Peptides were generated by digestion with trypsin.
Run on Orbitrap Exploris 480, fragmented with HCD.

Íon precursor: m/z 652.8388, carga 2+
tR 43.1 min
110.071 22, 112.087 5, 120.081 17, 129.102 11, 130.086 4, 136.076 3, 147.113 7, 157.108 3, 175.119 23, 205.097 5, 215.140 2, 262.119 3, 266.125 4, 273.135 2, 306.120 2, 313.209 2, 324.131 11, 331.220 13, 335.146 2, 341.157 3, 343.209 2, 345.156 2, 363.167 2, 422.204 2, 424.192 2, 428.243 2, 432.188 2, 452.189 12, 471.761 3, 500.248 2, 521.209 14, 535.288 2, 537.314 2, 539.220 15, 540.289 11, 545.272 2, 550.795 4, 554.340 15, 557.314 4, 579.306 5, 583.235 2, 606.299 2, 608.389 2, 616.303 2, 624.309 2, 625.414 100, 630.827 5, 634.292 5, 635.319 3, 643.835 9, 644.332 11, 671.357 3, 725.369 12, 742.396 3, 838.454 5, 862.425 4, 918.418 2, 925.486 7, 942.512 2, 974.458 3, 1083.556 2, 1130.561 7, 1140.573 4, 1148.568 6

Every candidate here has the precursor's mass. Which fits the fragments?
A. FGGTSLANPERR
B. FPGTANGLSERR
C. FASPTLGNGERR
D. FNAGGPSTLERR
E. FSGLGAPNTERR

A. Matching b and y ions: 15 for A, 5 for B, 5 for C, 6 for D and 5 for E.

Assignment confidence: almost certain, 99%
Peaks accounted for: 175.119 = y1, 120.081 = F immonium, 331.220 = y2, 725.369 = y6-NH3, 540.289 = y4-NH3, 644.332 = precursor-NH3++, 643.835 = precursor-H2O++, 1130.561 = b11, 925.486 = y8-NH3, 579.306 = y11++, 838.454 = y7-NH3, 112.087 = R-NH3 immonium, 205.097 = b2, 557.314 = y4, 550.795 = y10++, 1140.573 = y11-NH3, 742.396 = y6, 262.119 = b3, 974.458 = b10, 471.761 = y8++, 157.108 = y1-H2O, 671.357 = y5, 942.512 = y8, 313.209 = y2-H2O, 363.167 = b4, 428.243 = y7++, 432.188 = b5-H2O, 345.156 = b4-H2O, 616.303 = b7-H2O, 1083.556 = y10-NH3, 545.272 = b6-H2O